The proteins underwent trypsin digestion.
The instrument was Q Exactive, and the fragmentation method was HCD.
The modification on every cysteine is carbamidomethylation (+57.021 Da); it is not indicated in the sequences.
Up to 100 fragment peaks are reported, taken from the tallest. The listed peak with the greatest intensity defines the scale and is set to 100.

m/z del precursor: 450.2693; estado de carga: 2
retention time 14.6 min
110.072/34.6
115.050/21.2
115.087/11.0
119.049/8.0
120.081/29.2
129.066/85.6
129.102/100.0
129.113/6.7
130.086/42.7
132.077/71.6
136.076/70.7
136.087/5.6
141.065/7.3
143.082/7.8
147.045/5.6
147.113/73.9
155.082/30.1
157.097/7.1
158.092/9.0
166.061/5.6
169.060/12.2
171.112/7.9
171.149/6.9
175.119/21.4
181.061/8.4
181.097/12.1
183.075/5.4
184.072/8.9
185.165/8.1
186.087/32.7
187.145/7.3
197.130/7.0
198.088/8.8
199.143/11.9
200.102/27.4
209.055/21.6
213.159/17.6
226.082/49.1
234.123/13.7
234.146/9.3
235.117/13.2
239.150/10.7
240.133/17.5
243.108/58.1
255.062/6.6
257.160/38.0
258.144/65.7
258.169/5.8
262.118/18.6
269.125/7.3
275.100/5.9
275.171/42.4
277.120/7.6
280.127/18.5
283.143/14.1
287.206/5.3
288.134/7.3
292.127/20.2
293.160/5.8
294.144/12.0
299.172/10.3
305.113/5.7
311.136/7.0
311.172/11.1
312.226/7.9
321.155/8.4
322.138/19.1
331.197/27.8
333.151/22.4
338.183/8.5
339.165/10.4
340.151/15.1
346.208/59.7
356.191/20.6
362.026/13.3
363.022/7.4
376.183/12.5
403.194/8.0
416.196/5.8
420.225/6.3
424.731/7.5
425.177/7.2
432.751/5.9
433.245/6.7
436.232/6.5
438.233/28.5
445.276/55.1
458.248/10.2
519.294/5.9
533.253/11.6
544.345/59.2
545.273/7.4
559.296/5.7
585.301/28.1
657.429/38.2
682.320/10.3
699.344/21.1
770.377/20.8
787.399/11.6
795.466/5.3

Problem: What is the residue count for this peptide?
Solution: The peptide has 8 residues.

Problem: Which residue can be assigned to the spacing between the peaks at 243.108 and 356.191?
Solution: The peaks are 113.083 apart, matching leucine or isoleucine (L/I) with residue mass 113.084.

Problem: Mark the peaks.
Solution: y1 +K = 147.113, y2 +Q = 275.171, y3 +A = 346.208, y4 +V = 445.276, y5 +V = 544.345, y6 +L = 657.429, b2 +NQ = 243.108, b3 +L = 356.191, y1-H2O = 129.102, y1-NH3 = 130.086, y2-H2O = 257.160, y2-NH3 = 258.144, b2-NH3 = 226.082, b3-H2O = 338.183, b3-NH3 = 339.165, b4-NH3 = 438.233, int. VAQ = 299.172, int. LVV = 312.226

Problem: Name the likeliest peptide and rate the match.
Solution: NQLVVAQK
P(correct): 0.99